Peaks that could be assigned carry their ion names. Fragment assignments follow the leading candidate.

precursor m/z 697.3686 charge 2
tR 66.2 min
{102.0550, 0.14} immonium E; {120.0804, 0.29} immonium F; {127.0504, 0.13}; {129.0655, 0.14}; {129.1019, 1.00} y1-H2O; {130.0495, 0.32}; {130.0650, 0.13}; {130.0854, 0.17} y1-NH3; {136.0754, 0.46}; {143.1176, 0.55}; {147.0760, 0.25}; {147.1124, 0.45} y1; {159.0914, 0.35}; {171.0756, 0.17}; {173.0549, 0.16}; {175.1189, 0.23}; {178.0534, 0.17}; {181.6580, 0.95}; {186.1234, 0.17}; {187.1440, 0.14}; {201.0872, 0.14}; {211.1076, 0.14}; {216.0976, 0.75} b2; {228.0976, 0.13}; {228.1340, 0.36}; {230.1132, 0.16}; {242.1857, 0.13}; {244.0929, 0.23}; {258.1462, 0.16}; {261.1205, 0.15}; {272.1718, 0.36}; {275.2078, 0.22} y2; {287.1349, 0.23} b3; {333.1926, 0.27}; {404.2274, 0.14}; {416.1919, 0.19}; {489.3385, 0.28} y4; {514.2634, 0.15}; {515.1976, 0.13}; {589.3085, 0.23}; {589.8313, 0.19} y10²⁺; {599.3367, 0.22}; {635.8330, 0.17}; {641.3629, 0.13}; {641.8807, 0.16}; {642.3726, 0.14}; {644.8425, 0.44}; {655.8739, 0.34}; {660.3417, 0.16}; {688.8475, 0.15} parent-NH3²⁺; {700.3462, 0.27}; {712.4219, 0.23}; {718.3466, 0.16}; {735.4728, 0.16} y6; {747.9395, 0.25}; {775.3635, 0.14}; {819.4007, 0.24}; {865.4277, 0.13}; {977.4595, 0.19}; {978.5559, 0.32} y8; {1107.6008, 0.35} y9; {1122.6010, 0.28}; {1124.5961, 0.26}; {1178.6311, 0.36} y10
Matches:
* TNAENEFVTIKK [0.90]
Molecular formula: C61H100N16O21
Residues whose order the peaks leave open: T1-N2, N5-E6, F7-V8, T9-I10

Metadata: This one is from Mus musculus. enzyme=trypsin. Recorded with HCD fragmentation (instrument: Orbitrap Eclipse).